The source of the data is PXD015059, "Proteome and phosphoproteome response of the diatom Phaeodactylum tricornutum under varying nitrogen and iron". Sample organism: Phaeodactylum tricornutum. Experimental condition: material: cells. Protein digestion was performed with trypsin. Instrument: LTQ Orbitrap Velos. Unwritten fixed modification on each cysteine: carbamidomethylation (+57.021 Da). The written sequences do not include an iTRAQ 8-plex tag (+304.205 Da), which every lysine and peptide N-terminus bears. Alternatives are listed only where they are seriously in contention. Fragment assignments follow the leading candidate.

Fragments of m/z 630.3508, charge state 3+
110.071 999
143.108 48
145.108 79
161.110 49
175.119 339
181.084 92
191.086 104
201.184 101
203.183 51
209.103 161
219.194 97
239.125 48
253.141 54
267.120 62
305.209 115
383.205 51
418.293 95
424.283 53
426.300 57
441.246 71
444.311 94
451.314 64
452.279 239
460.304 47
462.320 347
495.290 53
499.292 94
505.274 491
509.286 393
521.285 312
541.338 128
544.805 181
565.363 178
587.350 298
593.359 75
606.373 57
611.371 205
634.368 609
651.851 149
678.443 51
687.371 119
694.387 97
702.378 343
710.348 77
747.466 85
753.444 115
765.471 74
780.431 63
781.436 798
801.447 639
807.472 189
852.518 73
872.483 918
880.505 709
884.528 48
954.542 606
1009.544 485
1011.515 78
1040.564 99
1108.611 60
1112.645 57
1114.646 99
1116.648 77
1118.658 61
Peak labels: 110.071 -> H immonium; 175.119 -> y1; 209.103 -> int HA; 499.292 -> y4-NH3; 505.274 -> y9²⁺; 509.286 -> b6²⁺; 521.285 -> b2; 544.805 -> b7²⁺; 587.350 -> y5; 606.373 -> a3; 634.368 -> b3; 651.851 -> b9²⁺; 687.371 -> b10²⁺; 702.378 -> y6; 753.444 -> a4; 781.436 -> b4; 801.447 -> y7; 872.483 -> y8; 880.505 -> b5; 1009.544 -> y9; 1108.611 -> y10
Sequences that fit:
#1 SELFVHAVDALVER: 0.99
Mods: only the fixed ones; Chemical formula: C78[13C]7H137N22[15N]O25; Intensity explained: 65%; Protein: Trafficking protein particle complex subunit (PHATRDRAFT_10670, B7FTT1); Location: 126-139; Species: Phaeodactylum tricornutum; Neutral mass: 1888.031 Da